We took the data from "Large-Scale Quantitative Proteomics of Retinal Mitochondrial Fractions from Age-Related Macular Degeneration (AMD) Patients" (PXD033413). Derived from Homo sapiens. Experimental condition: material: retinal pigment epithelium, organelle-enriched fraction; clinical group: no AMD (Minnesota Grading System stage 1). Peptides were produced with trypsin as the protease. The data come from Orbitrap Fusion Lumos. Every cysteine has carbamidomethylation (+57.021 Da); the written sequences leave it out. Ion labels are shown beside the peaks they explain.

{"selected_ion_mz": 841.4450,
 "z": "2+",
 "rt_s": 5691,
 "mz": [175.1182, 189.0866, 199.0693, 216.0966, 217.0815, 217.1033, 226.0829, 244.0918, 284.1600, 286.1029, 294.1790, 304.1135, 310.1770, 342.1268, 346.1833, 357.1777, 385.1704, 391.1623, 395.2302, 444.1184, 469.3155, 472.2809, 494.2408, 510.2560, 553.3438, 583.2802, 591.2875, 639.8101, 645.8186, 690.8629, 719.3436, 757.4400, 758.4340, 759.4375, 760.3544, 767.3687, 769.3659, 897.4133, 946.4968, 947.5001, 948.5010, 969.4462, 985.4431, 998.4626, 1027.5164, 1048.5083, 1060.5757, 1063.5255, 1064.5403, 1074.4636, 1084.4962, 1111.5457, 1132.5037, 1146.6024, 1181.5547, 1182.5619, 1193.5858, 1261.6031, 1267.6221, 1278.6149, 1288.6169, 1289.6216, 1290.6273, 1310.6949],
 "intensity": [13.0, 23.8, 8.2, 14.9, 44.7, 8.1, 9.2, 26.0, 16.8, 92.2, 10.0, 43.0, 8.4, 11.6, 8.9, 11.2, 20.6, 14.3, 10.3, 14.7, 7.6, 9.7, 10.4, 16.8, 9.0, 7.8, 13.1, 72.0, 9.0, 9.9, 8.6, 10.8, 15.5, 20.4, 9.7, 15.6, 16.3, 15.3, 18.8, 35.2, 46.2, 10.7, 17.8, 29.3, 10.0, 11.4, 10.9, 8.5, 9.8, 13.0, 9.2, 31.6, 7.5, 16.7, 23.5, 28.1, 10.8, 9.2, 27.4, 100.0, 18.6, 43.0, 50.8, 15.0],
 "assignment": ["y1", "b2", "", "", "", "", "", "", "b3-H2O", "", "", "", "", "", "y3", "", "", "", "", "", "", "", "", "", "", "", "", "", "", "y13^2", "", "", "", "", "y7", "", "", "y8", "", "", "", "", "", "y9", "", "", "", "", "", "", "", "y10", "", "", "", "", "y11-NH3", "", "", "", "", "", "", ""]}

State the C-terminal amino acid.
R, arginine.

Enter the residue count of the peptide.
Residue count: 16.

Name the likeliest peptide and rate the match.
STLLGVLTHGELDNGR [99%]

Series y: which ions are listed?
y1, y3, y7, y8, y9, y10 and y13.